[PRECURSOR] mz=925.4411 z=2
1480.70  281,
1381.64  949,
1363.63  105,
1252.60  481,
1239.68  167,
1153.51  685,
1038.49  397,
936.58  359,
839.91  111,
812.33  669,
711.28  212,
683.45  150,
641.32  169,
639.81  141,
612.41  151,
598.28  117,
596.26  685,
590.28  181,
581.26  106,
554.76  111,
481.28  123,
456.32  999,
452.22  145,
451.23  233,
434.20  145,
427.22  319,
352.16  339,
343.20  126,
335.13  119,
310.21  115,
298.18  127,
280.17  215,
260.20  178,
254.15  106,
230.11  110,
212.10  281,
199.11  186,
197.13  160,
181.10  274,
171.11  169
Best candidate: GNPTVEVDLLTDGGC[Carbamidomethyl]FR (99%)
Modifications: carbamidomethylation on C15
Chemical formula: C78H124N22O28S
Backbone bonds with an ion: 8 of 16
Protein: Enolase 2 (ENO2, Q9BPL7)
Protein positions: 17-33
Organism: Toxoplasma gondii
Order taken from the database: G1-N2, P3-T4, V7-D8, G13-R17
Assignments:
171.11	int PT-CO
181.10	int PT-H2O
199.11	int PT
212.10	int NP
280.17	int PTV-H2O
298.18	int PTV
352.16	b4-H2O
427.22	int PTVE
451.23	b5-H2O
452.22	b5-NH3
581.26	b6-NH3
596.26	y5
598.28	b6
711.28	y6
812.33	y7
839.91	y15^2
1038.49	y9
1252.60	y11
1363.63	y12-H2O
1381.64	y12
1480.70	y13

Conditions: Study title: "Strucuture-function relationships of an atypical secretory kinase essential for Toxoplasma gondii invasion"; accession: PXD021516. The sample was prepared from Toxoplasma gondii GT1. Peptides were produced with trypsin as the protease. The mass spectrometer used for acquisition was Q Exactive Plus.